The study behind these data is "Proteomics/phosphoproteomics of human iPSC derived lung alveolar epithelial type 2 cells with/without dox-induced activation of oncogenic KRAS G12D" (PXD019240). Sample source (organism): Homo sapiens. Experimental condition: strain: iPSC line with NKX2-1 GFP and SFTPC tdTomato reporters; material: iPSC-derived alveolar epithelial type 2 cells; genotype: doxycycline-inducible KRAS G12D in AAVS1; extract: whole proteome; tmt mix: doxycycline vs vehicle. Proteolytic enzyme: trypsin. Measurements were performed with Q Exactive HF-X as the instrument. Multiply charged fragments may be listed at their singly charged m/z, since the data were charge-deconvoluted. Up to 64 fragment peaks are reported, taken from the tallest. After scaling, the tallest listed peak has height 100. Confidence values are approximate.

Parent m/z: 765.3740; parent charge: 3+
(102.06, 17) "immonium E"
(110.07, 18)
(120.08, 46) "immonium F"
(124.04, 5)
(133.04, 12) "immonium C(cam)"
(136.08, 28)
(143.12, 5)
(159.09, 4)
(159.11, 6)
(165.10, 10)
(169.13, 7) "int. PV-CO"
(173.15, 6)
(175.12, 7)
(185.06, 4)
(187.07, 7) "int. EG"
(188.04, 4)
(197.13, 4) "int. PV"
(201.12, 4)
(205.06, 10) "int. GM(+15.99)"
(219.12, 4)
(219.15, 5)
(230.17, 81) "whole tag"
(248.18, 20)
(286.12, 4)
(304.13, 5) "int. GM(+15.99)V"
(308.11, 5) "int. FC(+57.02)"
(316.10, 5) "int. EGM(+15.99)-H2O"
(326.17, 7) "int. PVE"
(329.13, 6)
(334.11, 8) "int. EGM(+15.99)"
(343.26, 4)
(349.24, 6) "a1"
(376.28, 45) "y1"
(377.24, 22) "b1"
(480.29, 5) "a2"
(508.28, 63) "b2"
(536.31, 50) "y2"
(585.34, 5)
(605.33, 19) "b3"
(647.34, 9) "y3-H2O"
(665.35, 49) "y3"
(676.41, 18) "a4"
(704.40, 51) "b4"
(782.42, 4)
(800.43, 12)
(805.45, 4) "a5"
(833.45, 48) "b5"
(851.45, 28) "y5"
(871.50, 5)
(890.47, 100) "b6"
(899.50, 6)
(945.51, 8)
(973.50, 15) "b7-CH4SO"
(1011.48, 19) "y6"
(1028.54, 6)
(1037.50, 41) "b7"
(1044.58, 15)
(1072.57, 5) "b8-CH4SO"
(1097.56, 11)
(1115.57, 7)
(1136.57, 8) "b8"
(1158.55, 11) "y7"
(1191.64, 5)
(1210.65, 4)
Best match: (+229.16)-FMPVEGM(+15.99)VFC(+57.02)SVEC(+57.02)K(+229.16) - 0.99
Modified residues: a TMT 6/10/11-plex tag on the N-terminus, oxidation on M7, carbamidomethylation on C10, carbamidomethylation on C14 and a TMT 6/10/11-plex tag on K15
Elemental formula: C95[13C]8H162N20[15N]2O28S4
Mass error: -0.8 ppm
Explained intensity: 78%
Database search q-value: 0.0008
Protein: Testin (TES, Q9UGI8)
Species: Homo sapiens
Residues whose order the peaks leave open: S11-V12